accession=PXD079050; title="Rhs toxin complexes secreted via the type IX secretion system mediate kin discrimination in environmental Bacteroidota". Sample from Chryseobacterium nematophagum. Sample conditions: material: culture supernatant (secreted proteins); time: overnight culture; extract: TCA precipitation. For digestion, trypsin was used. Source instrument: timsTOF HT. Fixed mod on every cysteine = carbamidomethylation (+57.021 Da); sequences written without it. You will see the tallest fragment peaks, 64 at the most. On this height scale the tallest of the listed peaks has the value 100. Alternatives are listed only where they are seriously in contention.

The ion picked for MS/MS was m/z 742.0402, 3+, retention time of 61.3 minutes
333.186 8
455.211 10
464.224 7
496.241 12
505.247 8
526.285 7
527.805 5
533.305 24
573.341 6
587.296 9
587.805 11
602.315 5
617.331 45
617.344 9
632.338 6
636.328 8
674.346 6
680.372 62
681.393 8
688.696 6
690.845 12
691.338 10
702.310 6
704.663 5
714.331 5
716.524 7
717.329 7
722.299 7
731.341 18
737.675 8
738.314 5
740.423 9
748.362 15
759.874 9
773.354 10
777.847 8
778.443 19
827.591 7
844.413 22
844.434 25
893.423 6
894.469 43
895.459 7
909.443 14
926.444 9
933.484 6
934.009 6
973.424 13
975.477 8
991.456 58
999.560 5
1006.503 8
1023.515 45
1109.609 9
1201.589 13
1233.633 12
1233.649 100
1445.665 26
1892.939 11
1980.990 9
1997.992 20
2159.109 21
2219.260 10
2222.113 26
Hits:
#1 DQDKPFLM[Oxidation]PIEDVFSITGR: 99%
PTMs: oxidation on M8
Chemical formula: C99H154N24O32S
Error: +4.8 ppm
Explained intensity: 55%
Cleavages seen: 11 of 18
Protein match: Elongation factor Tu (tuf, A0A3M7TJ53)
Residues the ladder does not order: D1-Q2, K4-F6, P9-I10, S15-I16, T17-R19
Assigned peaks: 333.19 (y3) | 455.21 (PIED internal) | 496.24 (b8++) | 505.25 (PFLM[Oxidation] internal) | 533.31 (y5) | 617.33 (y11++) | 680.37 (y6) | 690.85 (y12++) | 714.33 (b12-H2O++) | 731.34 (b6) | 844.41 (b7) | 894.47 (y8) | 933.48 (y16++) | 991.46 (b8) | 1006.50 (y9-NH3) | 1023.52 (y9) | 1201.59 (b10) | 1233.65 (y11) | 1445.67 (b12) | 1980.99 (y17)